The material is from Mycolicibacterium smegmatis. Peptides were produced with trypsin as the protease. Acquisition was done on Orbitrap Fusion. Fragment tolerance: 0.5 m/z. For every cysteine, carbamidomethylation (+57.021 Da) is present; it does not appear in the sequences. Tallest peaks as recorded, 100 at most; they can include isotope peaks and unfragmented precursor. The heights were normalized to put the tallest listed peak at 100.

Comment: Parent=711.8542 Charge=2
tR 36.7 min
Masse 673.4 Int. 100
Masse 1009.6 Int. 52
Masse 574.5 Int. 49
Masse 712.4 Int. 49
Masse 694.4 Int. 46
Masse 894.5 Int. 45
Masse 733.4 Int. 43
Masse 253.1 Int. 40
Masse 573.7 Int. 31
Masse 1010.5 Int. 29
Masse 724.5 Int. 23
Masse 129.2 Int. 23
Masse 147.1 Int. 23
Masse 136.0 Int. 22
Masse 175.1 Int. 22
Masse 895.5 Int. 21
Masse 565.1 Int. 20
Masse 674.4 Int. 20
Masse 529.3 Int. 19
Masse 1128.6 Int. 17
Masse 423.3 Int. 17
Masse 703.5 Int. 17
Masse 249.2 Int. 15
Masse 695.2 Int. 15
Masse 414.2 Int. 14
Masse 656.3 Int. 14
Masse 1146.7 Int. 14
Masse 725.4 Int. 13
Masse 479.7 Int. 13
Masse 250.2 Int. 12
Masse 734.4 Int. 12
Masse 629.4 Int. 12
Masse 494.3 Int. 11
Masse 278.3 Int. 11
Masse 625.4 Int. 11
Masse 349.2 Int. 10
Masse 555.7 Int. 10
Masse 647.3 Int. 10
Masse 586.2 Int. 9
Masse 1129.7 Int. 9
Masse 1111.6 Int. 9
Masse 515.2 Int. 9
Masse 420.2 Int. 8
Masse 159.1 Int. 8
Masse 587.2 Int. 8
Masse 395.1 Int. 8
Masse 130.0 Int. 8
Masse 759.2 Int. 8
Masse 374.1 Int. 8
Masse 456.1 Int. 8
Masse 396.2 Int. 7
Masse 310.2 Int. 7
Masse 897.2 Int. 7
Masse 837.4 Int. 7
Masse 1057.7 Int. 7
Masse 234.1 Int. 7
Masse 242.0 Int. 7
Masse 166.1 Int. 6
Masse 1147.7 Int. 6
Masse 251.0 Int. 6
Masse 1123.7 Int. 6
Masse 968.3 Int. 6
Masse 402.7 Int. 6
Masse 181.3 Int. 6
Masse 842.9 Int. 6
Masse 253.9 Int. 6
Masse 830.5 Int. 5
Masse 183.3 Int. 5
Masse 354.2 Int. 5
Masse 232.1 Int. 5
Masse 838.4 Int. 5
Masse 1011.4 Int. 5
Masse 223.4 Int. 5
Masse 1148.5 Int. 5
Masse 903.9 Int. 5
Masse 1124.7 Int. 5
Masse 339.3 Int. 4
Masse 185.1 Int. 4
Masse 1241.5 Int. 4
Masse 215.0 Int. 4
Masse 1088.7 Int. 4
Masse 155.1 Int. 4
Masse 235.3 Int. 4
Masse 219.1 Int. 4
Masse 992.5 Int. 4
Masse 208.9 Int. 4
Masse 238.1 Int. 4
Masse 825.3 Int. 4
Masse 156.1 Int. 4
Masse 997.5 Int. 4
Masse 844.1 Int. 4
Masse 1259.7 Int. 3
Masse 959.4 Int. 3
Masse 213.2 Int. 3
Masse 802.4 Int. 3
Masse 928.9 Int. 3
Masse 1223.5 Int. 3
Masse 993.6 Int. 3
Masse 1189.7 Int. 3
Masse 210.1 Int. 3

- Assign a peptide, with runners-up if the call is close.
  {"YLHDGIVAYSER": 0.99}

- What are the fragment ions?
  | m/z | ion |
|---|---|
| 175.1 | y1 |
| 625.4 | y5 |
| 724.5 | y6 |
| 837.4 | y7 |
| 894.5 | y8 |
| 1009.6 | y9 |
| 1146.7 | y10 |
| 573.7 | y10^2+ |
| 1259.7 | y11 |
| 414.2 | b3 |
| 529.3 | b4 |
| 586.2 | b5 |
| 374.1 | y3-NH3 |
| 992.5 | y9-NH3 |
| 1128.6 | y10-H2O |
| 249.2 | a2 |
| 725.4 | y6 M+1 |
| 895.5 | y8 M+1 |
| 1010.5 | y9 M+1 |
| 1129.7 | y10-H2O M+1 |
| 1147.7 | y10 M+1 |